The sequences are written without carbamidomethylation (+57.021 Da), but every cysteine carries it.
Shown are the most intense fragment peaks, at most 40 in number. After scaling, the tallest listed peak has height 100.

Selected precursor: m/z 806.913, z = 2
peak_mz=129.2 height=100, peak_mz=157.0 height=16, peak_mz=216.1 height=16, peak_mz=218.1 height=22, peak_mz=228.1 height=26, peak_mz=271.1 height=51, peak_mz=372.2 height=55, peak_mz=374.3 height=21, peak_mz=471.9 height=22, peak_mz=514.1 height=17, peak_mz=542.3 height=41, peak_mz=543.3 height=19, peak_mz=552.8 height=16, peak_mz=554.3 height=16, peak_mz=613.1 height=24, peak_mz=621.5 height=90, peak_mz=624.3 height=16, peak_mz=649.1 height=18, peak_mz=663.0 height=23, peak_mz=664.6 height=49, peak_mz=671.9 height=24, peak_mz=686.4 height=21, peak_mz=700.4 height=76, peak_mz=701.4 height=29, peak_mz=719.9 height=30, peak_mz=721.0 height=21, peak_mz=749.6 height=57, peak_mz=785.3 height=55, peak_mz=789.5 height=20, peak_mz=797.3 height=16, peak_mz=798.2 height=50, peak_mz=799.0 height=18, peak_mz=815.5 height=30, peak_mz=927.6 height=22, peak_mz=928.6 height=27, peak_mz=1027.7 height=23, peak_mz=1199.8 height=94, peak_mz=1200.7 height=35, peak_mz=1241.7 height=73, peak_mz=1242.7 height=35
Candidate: (carb)-LNTPTDLDPNDVKK
Probability correct: 0.85
Chemical formula: C68H113N19O26
Calculated mass: 1611.8104 Da
Explained intensity: 55%
Backbone bonds with an ion: 7 of 13
Neutral mass: 1611.811 Da
Peak assignments:
ion	m/z
a1	129.2
b1	157.0
b2	271.1
b3	372.2
y3	374.3
a5	542.3
y11(2+)	621.5
y12-H2O(2+)	663.0
y12(2+)	671.9
y6	700.4
y6 13C	701.4
y13-H2O(2+)	719.9
precursor-H2O(2+)	798.2
y7	815.5
y8	928.6
y11	1241.7
y11 13C	1242.7

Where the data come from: Organism: Methylorubrum extorquens PA1. Conditions of this sample: strain: PA1; material: bacterial cells; setting: in planta (Arabidopsis thaliana phyllosphere). Enzyme used for proteolysis: trypsin. Data were collected with HCD fragmentation on Orbitrap Fusion. Expect fragment mass errors of up to 0.5 m/z.